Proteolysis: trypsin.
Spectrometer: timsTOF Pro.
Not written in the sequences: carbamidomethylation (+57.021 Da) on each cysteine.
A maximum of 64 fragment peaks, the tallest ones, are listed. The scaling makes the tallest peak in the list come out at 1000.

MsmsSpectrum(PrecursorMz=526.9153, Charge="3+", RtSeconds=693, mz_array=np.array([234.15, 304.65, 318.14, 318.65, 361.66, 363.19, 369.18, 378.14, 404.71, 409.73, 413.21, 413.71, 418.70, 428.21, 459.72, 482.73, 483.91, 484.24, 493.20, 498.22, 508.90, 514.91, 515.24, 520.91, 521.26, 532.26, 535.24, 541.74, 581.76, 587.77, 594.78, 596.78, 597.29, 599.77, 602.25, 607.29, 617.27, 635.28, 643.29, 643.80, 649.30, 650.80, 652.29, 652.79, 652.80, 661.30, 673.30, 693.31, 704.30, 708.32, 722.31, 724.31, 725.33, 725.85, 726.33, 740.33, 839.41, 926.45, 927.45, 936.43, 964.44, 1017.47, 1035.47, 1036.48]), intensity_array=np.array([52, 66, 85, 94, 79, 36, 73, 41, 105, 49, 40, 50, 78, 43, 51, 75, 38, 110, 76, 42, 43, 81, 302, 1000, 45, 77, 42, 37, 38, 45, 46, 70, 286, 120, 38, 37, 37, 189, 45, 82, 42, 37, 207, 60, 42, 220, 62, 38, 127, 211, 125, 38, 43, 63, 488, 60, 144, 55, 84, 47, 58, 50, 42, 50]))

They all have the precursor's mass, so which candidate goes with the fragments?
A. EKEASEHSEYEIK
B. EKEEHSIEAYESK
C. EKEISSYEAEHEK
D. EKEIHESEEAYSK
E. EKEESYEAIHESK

B, i.e. EKEEHSIEAYESK. Matches (b and y ions) = 2 for A, 10 for B, 4 for C, 6 for D and 5 for E.

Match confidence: 99%
Peak assignments: y2 234.15, y5 597.29, y6 726.33, y7 839.41, y8 926.45, y9 2+ 532.26, y10 2+ 596.78, y11 2+ 661.30, b6 740.33, b11 2+ 673.30, y6-H2O 708.32, y10-H2O 2+ 587.77, y11-H2O 2+ 652.29, y11-NH3 2+ 652.79, b3-H2O 369.18, b4-H2O 498.22, b5-H2O 635.28, b5-H2O 2+ 318.14, b6-H2O 722.31, b6-H2O 2+ 361.66, b8-H2O 964.44, b8-H2O 2+ 482.73, b9-H2O 1035.47, b10-H2O 2+ 599.77, prec-H2O 3+ 520.91, int. EAYE 493.20, b9-H2O 13C 1036.48